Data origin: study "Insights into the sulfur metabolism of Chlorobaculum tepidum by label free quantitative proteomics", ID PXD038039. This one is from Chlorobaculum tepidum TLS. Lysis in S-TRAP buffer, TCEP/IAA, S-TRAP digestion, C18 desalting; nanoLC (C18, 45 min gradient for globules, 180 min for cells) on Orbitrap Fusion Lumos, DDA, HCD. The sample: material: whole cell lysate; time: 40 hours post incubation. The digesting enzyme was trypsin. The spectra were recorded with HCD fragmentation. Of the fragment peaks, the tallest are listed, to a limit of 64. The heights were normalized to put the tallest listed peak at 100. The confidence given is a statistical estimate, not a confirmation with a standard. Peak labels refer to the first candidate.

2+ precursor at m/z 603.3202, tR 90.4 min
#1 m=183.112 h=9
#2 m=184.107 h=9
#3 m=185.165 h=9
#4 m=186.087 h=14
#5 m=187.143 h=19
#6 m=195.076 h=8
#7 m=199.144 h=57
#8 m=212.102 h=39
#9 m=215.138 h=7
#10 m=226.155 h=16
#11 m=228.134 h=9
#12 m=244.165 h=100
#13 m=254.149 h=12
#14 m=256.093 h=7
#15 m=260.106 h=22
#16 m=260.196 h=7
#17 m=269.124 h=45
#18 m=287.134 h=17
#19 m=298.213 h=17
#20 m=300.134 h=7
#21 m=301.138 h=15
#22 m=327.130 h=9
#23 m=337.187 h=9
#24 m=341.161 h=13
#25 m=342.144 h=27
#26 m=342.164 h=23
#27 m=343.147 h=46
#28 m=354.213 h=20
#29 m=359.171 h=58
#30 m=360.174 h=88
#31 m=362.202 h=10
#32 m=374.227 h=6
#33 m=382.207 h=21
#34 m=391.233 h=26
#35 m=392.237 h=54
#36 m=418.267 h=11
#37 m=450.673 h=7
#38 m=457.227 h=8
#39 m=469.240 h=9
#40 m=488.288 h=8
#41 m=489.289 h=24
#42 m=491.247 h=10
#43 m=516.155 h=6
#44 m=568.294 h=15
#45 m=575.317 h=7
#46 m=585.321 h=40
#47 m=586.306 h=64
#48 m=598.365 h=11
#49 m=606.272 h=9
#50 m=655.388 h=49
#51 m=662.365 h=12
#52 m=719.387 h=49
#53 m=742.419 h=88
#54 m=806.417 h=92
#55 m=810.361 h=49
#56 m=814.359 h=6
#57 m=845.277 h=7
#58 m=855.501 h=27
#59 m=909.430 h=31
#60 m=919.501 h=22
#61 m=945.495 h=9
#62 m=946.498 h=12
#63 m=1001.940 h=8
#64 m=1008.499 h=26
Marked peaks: 662.365 is y6; 719.387 is y7 +G; 806.417 is y8 +S; 919.501 is y9 +L; 186.087 is b3 +GGA; 287.134 is b4 +T; 598.365 is y6-CH4SO; 655.388 is y7-CH4SO; 742.419 is y8-CH4SO; 855.501 is y9-CH4SO; 269.124 is b4-H2O; 382.207 is b5-H2O; 469.240 is b6-H2O
Candidate: GGATLSGGGLM[+15.9949]LR
Confidence: 90%
Modifications: oxidation on M11; Monoisotopic mass: 1204.6234 Da; Intensity explained: 29%; Bond coverage: 5 of 12; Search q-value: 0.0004; Protein: Uncharacterized protein (CT1012, Q8KDN3); Location: 113-125